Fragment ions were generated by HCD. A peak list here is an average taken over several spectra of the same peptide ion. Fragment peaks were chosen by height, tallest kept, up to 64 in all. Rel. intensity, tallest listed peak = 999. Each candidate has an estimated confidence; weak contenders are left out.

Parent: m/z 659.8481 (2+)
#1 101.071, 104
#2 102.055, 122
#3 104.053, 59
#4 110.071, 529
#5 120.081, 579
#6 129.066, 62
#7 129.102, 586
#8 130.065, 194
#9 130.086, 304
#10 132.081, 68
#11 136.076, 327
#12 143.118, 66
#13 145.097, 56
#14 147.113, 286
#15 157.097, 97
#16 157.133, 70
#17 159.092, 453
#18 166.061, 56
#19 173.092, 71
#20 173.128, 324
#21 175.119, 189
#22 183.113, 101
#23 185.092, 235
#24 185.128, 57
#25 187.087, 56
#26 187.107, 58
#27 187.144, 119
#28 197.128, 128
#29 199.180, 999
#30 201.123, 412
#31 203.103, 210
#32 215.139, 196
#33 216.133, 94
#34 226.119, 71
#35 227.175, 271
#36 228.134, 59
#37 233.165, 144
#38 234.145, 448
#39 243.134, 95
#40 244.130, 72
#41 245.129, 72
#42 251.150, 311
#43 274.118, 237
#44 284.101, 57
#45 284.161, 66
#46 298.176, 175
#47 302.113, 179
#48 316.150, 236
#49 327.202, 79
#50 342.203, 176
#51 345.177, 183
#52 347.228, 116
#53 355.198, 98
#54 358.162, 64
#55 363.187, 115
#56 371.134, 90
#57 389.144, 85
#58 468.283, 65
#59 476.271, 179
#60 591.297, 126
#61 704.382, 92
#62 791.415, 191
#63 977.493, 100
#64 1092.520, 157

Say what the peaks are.
102.06 = imm(E) | 129.10 = y_1-H2O | 130.09 = y_1-NH3 | 147.11 = y_1 | 159.09 = imm(W) | 199.18 = a_2 | 216.13 = y_2-H2O | 227.18 = b_2 | 234.15 = y_2 | 316.15 = internal SLD | 342.20 = b_3 | 345.18 = y_3-H2O | 358.16 = internal DLE | 363.19 = y_3 | 371.13 = internal DWS-H2O | 389.14 = internal DWS | 476.27 = y_4 | 591.30 = y_5 | 704.38 = y_6 | 791.42 = y_7 | 977.49 = y_8 | 1092.52 = y_9

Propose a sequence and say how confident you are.
ILDWSLDLESK
How sure: 99%

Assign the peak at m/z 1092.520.
m/z: 1092.520 | Ion: y_9 | Description: the last 9 residues (DWSLDLESK), charge 1+

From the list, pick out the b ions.
b2 and b3.

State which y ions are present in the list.
y1, y2, y3, y4, y5, y6, y7, y8 and y9.

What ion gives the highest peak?
The peak at m/z 199.180 is a_2: the first 2 residues (IL), charge 1+, minus CO.